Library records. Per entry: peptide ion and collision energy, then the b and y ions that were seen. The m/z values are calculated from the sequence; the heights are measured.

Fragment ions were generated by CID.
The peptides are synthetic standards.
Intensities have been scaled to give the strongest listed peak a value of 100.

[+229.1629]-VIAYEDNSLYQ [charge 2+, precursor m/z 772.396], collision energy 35
310.140 47 y2
329.239 12 b1
423.224 4 y3
442.323 19 b2
510.256 3 y4
513.360 13 b3
624.299 1 y5
676.423 16 b4
739.326 9 y6
805.466 9 b5
868.368 8 y7
920.493 4 b6
1031.432 5 y8
1034.536 6 b7
1102.469 5 y9
1121.568 12 b8
1215.553 3 y10
1234.652 100 b9
1397.715 57 b10

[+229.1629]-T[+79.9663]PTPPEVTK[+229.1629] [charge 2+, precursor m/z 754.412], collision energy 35
376.276 3 y1
411.184 16 b1
450.274 2 y6²⁺
477.323 1 y2
576.392 5 y3
609.285 1 b3
705.434 100 y4
706.337 5 b4
802.487 2 y5
899.540 26 y6
932.433 2 b6
1097.640 44 y8

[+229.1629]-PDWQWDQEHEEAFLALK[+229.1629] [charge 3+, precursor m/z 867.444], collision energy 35
376.276 53 y1
410.778 2 y5²⁺
442.250 19 b2
446.297 2 y6²⁺
489.360 42 y2
560.397 57 y3
575.339 9 y8²⁺
628.329 6 b3
643.869 11 y9²⁺
673.481 45 y4
708.390 8 y10²⁺
726.331 42 b9²⁺
756.388 19 b4
772.420 9 y11²⁺
790.852 36 b10²⁺
820.549 51 y5
829.933 25 y12²⁺
855.373 43 b11²⁺
890.892 62 b12²⁺
891.586 100 y6
922.973 6 y13²⁺
942.467 13 b5
964.426 96 b13²⁺
1020.629 49 y7
1056.487 74 b15²⁺
1057.494 55 b6
1080.042 13 y15²⁺
1113.029 13 b16²⁺
1137.555 4 y16²⁺
1149.672 23 y8
1185.553 9 b7
1286.731 6 y9
1314.595 21 b8
1451.654 4 b9
1580.697 8 b10

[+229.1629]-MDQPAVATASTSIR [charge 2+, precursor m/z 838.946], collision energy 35
361.211 11 b1
476.238 100 b2
563.315 4 y5
604.296 39 b3
634.352 4 y6
701.349 3 b4
735.400 7 y7
772.386 18 b5
806.437 19 y8
871.455 18 b6
905.505 7 y9
942.492 11 b7
976.542 5 y10
1043.539 4 b8
1073.595 67 y11
1114.576 4 b9
1201.608 70 b10
1302.656 1 b11
1316.680 14 y13
1389.688 2 b12
1502.772 3 b13

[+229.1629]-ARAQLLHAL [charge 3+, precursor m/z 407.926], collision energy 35
132.102 4 y1
203.139 10 y2
340.198 2 y3
385.248 1 b5²⁺
441.790 30 b6²⁺
510.319 100 b7²⁺
545.838 31 b8²⁺
882.572 2 b6

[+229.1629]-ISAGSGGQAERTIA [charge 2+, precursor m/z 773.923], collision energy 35
343.254 30 b1
423.227 2 y8²⁺
430.286 23 b2
460.288 24 y4
501.323 18 b3
558.345 13 b4
559.283 4 y12²⁺
589.330 5 y5
622.333 58 b11²⁺
645.377 17 b5
660.367 10 y6
672.857 57 b12²⁺
702.398 13 b6
729.399 90 b13²⁺
759.420 19 b7
788.426 2 y7
845.448 9 y8
887.478 29 b8
902.469 18 y9
958.516 21 b9
989.501 12 y10
1046.522 42 y11
1087.558 38 b10
1117.560 27 y12
1204.592 100 y13

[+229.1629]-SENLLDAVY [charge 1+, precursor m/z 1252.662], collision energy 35
446.245 4 b2
560.288 9 b3
673.372 16 b4
786.456 19 b5
901.483 100 b6
972.520 69 b7
1071.588 91 b8

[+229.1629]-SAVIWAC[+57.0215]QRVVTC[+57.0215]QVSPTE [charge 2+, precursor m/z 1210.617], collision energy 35
346.161 1 y3
388.239 11 b2
433.193 4 y4
487.308 19 b3
600.392 23 b4
651.353 2 b9²⁺
660.320 1 y6
700.887 1 b10²⁺
750.421 6 b11²⁺
786.471 11 b5
800.945 2 b12²⁺
820.351 2 y7
857.508 10 b6
880.961 4 b13²⁺
921.398 3 y8
944.990 49 b14²⁺
994.524 67 b15²⁺
1017.539 6 b7
1020.467 3 y9
1038.040 100 b16²⁺
1086.566 2 b17²⁺
1119.535 2 y10
1137.090 22 b18²⁺
1145.598 6 b8
1275.636 5 y11
1301.699 5 b9
1400.767 5 b10
1403.695 3 y12
1499.835 23 b11
1563.725 10 y13
1600.883 8 b12
1634.762 12 y14
1760.914 3 b13
1820.842 13 y15
1888.972 2 b14
1933.926 7 y16
1988.041 7 b15

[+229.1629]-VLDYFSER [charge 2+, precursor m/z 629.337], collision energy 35
269.635 1 y4²⁺
329.239 12 b1
391.194 2 y3
442.323 6 b2
538.262 3 y4
557.350 100 b3
701.325 91 y5
720.413 10 b4
816.352 8 y6
867.481 13 b5
929.436 15 y7
954.513 6 b6
1083.556 15 b7

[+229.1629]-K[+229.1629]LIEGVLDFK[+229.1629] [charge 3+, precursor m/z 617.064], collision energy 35
294.218 7 b1²⁺
350.760 15 b2²⁺
376.276 13 y1
407.302 22 b3²⁺
471.823 33 b4²⁺
500.334 33 b5²⁺
523.344 61 y2
549.868 68 b6²⁺
587.428 4 b1
606.410 33 b7²⁺
638.371 30 y3
663.924 100 b8²⁺
700.512 2 b2
737.458 6 b9²⁺
751.455 31 y4
813.596 2 b3
850.524 4 y5
907.545 15 y6
942.639 3 b4
999.660 2 b5
1036.588 9 y7
1098.729 3 b6
1149.672 2 y8
1211.813 1 b7
1262.756 1 y9
1326.840 2 b8

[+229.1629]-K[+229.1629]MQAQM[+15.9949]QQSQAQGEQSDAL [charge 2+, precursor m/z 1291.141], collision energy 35
587.428 11 b1
718.469 8 b2
719.321 6 y7
846.527 19 b3
847.379 11 y8
917.564 17 b4
918.416 17 y9
960.495 31 b13²⁺
1025.016 36 b14²⁺
1045.623 25 b5
1046.475 14 y10
1089.046 31 b15²⁺
1132.562 11 b16²⁺
1133.507 6 y11
1190.075 100 b17²⁺
1192.658 11 b6
1225.594 22 b18²⁺
1261.566 6 y12
1320.717 8 b7
1448.775 22 b8
1535.807 8 b9
1536.659 6 y14
1663.866 19 b10
1664.718 11 y15
1734.903 14 b11
1735.755 11 y16
1862.962 8 b12
1863.814 6 y17